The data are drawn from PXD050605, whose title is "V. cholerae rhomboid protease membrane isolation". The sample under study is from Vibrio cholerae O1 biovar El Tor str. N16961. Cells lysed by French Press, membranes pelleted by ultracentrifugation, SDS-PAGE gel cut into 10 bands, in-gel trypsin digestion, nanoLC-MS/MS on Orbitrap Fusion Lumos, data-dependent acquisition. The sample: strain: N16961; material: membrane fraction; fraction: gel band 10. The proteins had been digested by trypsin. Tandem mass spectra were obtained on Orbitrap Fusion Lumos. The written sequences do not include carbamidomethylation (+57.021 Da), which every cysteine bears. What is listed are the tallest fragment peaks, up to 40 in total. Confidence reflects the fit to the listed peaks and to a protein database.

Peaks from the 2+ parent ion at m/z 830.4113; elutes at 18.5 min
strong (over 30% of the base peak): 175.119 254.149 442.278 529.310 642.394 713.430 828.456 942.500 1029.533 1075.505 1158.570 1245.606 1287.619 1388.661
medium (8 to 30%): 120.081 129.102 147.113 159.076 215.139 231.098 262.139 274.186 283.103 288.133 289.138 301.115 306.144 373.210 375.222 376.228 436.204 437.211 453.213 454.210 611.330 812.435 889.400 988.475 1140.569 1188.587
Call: ASLTEESNDALSPAVR 0.99
Calculated mass: 1658.8111 Da; Error: -1.9 ppm; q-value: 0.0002; Protein's organism: Vibrio cholerae; Measured neutral mass: 1658.808 Da
Peak assignments:
b2	159.076
y1	175.119
internal-LT	215.139
internal-TE	231.098
b3-18	254.149
y2	274.186
internal-NDA	301.115
b4	373.210
y4	442.278
y5	529.310
y6	642.394
y7	713.430
y8	828.456
y9	942.500
y10	1029.533
y11-18	1140.569
y11	1158.570
y12	1287.619
y13	1388.661